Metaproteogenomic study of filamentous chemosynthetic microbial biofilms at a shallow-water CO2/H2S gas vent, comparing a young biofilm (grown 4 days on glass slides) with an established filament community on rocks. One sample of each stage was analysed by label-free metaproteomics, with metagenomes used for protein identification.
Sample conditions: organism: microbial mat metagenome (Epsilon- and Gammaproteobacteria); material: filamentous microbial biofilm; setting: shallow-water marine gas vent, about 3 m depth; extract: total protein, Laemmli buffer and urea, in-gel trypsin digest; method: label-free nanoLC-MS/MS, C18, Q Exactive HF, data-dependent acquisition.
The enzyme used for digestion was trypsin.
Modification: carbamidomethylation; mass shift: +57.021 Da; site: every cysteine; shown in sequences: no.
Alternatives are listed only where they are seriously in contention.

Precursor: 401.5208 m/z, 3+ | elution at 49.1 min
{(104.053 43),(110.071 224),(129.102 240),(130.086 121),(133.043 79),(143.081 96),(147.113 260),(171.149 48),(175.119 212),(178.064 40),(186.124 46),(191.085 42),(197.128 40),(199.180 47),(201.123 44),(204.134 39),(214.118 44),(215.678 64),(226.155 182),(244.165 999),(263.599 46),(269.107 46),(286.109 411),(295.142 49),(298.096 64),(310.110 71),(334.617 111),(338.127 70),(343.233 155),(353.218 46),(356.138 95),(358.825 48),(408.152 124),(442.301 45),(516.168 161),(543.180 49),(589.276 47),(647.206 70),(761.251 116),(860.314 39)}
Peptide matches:
1. SMHCMNVVPK, 0.99
Chemical formula: C49H83N15O14S3
Calculated mass: 1201.5406 Da
Precursor error: -0.0 ppm
Bonds covered: 7 of 9
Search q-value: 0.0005
Assignments: 147.113 y1, 244.165 y2, 343.233 y3, 442.301 y4, 356.138 b3, 516.168 b4, 647.206 b5, 761.251 b6, 860.314 b7, 129.102 y1-H2O, 130.086 y1-NH3, 226.155 y2-H2O, 338.127 b3-H2O, 191.085 a2, 186.124 internal NV-CO, 197.128 internal VP, 214.118 internal NV, 269.107 internal MH, 298.096 internal HC, 543.180 internal HCMN, 104.053 immonium M, 110.071 immonium H, 133.043 immonium C(cam)